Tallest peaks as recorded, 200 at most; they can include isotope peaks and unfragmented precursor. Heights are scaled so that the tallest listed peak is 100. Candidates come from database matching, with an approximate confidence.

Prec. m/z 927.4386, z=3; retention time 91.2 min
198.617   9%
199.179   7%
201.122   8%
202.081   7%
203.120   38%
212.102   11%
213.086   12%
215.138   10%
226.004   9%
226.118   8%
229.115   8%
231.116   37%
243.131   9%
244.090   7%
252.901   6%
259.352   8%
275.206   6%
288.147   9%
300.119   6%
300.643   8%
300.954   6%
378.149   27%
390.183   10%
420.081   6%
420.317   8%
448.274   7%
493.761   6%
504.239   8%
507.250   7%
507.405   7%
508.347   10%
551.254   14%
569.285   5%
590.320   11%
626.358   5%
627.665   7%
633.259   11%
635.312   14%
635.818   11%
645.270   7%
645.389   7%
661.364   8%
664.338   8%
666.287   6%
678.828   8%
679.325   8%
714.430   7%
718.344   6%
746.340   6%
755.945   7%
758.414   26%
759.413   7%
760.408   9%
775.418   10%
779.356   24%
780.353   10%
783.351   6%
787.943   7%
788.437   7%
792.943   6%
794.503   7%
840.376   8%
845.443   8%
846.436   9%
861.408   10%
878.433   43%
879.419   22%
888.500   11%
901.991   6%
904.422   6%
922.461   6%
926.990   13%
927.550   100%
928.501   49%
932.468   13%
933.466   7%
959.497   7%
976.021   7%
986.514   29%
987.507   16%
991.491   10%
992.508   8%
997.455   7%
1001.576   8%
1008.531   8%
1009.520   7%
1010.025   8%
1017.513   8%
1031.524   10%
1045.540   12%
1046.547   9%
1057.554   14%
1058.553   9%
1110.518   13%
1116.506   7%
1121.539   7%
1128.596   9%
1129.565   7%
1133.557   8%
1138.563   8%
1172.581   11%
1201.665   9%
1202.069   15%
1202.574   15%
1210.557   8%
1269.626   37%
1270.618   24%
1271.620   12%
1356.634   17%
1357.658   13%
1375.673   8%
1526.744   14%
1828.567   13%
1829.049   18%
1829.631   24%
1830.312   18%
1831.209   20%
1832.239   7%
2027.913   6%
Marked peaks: 275.206 y2, 645.389 y6, 760.408 y7, 986.514 y9, 493.761 y9(2+), 1057.554 y10, 1172.581 y11, 1269.626 y12, 635.312 y12(2+), 1356.634 y13, 678.828 y13(2+), 1526.744 y15, 1202.069 y22(2+), 231.116 b2, 378.149 b3, 203.120 a2, 300.119 internal SPD, 633.259 internal PSWFD, 635.818 y12(2+) M+1, 679.325 y13(2+) M+1, 1058.553 y10 M+1, 1202.574 y22(2+) M+1
First choice: MVM[Oxidation]PSWFDLMGLSPDAPEDEAGIKK (confidence 0.90)
Mass error: +1.2 ppm
Intensity explained: 24%
Bonds covered: 11 of 24
From protein: Acyl-protein thioesterase 2 (LYPLA2, O95372)
Measured neutral mass: 2779.294 Da

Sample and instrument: Source organism: Homo sapiens. Sample conditions: strain: HEK293; material: cell lysate; extract: GFP-Trap affinity pull-down. The digestion used trypsin. Precursors were fragmented using HCD; instrument: Q Exactive HF-X.